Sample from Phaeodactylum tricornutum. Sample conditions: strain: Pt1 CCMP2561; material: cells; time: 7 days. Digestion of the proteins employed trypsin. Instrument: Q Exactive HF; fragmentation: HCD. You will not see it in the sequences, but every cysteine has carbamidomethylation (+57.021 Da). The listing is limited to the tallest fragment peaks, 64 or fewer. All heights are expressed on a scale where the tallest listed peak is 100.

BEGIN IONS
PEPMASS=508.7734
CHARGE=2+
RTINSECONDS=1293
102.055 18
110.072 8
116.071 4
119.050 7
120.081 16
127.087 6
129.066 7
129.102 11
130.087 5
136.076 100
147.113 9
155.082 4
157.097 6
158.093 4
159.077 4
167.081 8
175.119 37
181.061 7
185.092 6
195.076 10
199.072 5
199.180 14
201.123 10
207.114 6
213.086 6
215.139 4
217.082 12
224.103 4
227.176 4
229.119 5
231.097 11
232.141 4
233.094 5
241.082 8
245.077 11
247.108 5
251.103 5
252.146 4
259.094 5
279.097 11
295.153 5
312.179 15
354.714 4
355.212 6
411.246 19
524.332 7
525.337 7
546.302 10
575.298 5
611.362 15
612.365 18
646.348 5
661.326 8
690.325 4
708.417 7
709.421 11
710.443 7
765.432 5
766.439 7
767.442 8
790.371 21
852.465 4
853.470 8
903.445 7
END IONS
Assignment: ILEDNSIGR
Probability correct: 99%
Also possible: none
Modified residues: none; Precursor mass error: +2.4 ppm; Backbone bonds with an ion: 6 of 8; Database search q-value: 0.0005; Source protein: enoyl-CoA hydratase (PTTT1_LOCUS37933, A0A8J9SSE8); Protein positions: 190-198
Fragment matches: 102.055 (immonium E); 158.093 (y1-NH3); 175.119 (y1); 199.180 (a2); 227.176 (b2); 232.141 (y2); 546.302 (y5); 661.326 (y6); 790.371 (y7); 903.445 (y8)